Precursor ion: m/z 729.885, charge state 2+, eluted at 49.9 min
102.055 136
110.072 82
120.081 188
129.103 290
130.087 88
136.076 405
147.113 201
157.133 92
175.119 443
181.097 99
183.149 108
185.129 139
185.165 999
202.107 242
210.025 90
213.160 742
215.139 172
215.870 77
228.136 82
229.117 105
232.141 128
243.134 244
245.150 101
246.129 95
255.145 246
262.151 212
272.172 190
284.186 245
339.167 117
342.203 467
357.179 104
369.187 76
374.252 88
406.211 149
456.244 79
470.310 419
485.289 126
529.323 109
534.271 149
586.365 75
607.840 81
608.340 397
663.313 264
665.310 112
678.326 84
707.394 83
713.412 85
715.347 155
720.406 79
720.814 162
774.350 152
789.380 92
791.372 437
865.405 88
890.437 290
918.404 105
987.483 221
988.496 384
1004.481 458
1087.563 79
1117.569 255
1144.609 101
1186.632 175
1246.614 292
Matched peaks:
y1: 147.113
y3: 406.211
y4: 534.271
y5: 663.313
y6: 791.372
y7: 890.437
y8: 1004.481
y9: 1117.569
y10: 1246.614
b2: 213.160
b3: 342.203
y1-H2O: 129.103
y1-NH3: 130.087
y6-NH3: 774.350
a2: 185.165
internal ELN-H2O: 339.167
internal ELN: 357.179
internal VELN: 456.244
Imm-E: 102.055
Rank 1: LVELNVQEQC[Carbamidomethyl]VK - secure
Modified residues: carbamidomethylation on C10
Monoisotopic mass: 1457.7548 Da
Explained intensity: 44%
Cleavages seen: 9 of 11
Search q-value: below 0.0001
Neutral mass: 1457.755 Da
Order not fixed by the main ion series: L1-V2, C10-V11

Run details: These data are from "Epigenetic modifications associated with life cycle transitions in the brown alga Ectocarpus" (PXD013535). Species sampled: Ectocarpus siliculosus. Recorded for this sample: strain: Ec32; material: histones from isolated nuclei; extract: acid-extracted histones, SDS-PAGE gel band, protease digest. The digest was prepared with trypsin. Instrument: Q Exactive HF-X, HCD.